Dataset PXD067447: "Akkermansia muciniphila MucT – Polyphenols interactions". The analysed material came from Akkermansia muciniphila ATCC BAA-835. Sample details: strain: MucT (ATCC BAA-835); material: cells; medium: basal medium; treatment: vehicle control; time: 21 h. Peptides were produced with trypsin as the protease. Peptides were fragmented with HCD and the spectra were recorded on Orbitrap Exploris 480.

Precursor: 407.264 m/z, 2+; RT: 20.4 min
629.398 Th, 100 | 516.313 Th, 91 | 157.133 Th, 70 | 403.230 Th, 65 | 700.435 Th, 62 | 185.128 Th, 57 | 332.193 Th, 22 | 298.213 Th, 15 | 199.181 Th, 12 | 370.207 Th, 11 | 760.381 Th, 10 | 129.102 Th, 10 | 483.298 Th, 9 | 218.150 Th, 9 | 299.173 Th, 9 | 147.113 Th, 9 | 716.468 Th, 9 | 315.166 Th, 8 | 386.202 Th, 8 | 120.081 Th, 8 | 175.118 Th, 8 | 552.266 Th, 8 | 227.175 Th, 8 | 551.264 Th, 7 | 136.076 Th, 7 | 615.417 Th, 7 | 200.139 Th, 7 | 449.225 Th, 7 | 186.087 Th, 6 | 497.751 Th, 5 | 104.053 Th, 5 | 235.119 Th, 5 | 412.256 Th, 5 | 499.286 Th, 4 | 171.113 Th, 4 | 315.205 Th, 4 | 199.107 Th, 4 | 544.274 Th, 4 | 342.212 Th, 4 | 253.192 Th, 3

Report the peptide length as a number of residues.
It contains 8 residues.

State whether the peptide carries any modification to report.
Nope.

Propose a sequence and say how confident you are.
LAILANAK
How sure: 0.99

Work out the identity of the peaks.
147.11 = y1 | 218.15 = y2 | 332.19 = y3 | 403.23 = y4 | 516.31 = y5 | 629.40 = y6 | 315.21 = y6^2 | 700.44 = y7 | 185.13 = b2 | 298.21 = b3 | 129.10 = y1-H2O | 200.14 = y2-H2O | 315.17 = y3-NH3 | 386.20 = y4-NH3 | 499.29 = y5-NH3 | 342.21 = y7-NH3^2 | 157.13 = a2 | 186.09 = internal AN | 199.18 = internal IL-CO | 227.18 = internal IL | 299.17 = internal LAN | 370.21 = internal LANA | 412.26 = internal ILAN